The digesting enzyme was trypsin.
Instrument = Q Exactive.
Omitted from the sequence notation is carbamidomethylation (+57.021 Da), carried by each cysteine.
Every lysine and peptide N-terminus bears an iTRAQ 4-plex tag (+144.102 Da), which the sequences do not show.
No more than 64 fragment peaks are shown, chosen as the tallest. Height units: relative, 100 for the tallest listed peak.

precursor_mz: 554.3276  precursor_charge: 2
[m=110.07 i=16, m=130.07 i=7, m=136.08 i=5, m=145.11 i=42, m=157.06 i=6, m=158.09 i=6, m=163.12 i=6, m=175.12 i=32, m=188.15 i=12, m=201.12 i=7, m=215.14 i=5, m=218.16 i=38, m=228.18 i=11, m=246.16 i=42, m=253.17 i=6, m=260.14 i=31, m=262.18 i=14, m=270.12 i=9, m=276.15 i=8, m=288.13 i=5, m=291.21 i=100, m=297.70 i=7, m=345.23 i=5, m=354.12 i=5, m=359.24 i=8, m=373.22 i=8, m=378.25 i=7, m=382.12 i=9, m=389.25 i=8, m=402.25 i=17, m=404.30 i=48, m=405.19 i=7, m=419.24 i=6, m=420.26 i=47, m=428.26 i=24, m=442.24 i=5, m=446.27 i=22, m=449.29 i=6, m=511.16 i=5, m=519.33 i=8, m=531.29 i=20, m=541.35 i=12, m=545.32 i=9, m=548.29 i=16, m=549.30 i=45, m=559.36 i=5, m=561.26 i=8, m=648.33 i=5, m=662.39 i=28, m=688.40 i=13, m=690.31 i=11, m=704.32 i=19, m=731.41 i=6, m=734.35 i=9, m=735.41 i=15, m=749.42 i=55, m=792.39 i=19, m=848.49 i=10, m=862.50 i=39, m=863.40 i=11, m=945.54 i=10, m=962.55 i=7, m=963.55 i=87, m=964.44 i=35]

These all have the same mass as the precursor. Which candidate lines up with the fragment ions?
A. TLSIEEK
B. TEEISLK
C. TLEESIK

Choice A (TLSIEEK).

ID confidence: 98%
Peaks accounted for: y1 at 291.21; y5 at 749.42; y2 at 420.26; y3 at 549.30; b1 at 246.16; intact tag at 145.11; y6 at 862.50; a1 at 218.16; y4 at 662.39; b3-H2O at 428.26; b3 at 446.27; y3-H2O at 531.29; y2-H2O at 402.25; b5 at 688.40; b4-H2O at 541.35; precursor-H2O 2+ at 545.32; b2 at 359.24; int LS at 201.12; y5-H2O at 731.41; b4 at 559.36